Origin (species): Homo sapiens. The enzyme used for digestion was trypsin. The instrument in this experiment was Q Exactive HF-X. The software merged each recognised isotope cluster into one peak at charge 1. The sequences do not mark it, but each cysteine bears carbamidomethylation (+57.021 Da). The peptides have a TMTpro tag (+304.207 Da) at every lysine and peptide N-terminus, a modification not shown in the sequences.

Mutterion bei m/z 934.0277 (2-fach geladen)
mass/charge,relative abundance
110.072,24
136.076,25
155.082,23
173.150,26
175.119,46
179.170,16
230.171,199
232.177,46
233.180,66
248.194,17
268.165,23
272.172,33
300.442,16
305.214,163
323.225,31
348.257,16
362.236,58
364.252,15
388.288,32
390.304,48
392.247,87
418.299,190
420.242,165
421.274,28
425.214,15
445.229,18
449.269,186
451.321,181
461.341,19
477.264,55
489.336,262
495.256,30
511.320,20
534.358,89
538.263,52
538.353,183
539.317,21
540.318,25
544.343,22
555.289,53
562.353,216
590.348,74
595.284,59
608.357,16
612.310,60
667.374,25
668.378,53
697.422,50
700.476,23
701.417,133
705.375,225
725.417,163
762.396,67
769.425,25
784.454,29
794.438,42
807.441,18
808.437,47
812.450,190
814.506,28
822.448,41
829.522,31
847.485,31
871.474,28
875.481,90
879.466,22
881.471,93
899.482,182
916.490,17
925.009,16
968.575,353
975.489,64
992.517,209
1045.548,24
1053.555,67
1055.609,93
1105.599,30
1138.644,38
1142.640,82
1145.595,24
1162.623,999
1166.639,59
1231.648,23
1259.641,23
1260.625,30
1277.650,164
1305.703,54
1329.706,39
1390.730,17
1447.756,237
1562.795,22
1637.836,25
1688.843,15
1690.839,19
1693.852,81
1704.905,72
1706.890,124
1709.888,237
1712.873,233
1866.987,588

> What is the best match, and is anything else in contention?
GSIYSSPGLYSK
Confidence in the match: high
Lower-ranked matches: nothing close

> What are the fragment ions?
imm Y = 136.076, internal PGL = 268.165, tag ion = 305.214, b1 = 362.236, a2 = 421.274, b2 = 449.269, y1 = 451.321, a3 = 534.358, y2 = 538.353, b3-H2O = 544.343, b3 = 562.353, a4 = 697.422, y3 = 701.417, b4 = 725.417, a5 = 784.454, b5-H2O = 794.438, b5 = 812.450, y4 = 814.506, b6-H2O = 881.471, b6 = 899.482, y6 = 968.575, b8 = 1053.555, y7 = 1055.609, a9 = 1138.644, y8 = 1142.640, b9 = 1166.639, y9 = 1305.703, b10 = 1329.706

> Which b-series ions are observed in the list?
b1, b2, b3, b4, b5, b6, b8, b9 and b10.